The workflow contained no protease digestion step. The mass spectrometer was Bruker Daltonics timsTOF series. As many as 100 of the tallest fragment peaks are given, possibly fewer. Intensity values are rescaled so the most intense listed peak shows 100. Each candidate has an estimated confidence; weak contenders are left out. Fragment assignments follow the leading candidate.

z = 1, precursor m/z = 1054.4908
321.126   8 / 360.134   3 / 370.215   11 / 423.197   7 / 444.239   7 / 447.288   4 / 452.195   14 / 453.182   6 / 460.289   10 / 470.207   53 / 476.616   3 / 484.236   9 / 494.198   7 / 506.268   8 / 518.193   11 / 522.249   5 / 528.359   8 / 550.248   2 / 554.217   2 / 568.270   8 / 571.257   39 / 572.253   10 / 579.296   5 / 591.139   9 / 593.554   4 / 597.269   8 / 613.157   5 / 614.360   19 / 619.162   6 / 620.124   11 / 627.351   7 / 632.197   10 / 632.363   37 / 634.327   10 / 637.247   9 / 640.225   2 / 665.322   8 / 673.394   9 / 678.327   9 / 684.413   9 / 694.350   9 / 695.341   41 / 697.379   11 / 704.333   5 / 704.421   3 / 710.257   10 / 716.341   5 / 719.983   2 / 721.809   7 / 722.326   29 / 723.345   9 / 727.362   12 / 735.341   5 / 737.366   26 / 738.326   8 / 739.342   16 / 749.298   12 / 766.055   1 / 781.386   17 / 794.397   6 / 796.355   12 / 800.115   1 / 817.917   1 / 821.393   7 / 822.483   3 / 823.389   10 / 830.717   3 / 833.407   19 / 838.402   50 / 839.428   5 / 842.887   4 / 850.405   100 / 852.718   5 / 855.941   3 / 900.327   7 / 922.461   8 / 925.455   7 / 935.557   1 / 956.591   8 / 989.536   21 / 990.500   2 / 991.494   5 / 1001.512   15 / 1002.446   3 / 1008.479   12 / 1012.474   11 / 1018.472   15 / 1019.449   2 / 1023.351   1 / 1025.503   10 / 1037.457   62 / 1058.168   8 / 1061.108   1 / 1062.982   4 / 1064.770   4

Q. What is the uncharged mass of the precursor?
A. It comes to 1053.484 Da, via (m/z − 1.00728) × 1.

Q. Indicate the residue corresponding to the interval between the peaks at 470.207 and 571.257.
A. The step is 101.050; threonine (T) has residue mass 101.048 and matches it.

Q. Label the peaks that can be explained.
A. 452.195 = y3-H2O+, 470.207 = y3+, 484.236 = b5+, 554.217 = y4-NH3+, 571.257 = y4+, 572.253 = y4+ isotope, 694.350 = a7+, 704.333 = b7-H2O+, 722.326 = b7+, 781.386 = y6+, 821.393 = y7-NH3+, 838.402 = y7+, 850.405 = b8+, 1037.457 = p-NH3+

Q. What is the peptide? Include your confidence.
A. SEGPITHQW [0.99]

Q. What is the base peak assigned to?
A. The m/z 850.405 peak is b8+, meaning the first 8 residues (SEGPITHQ), charge 1+.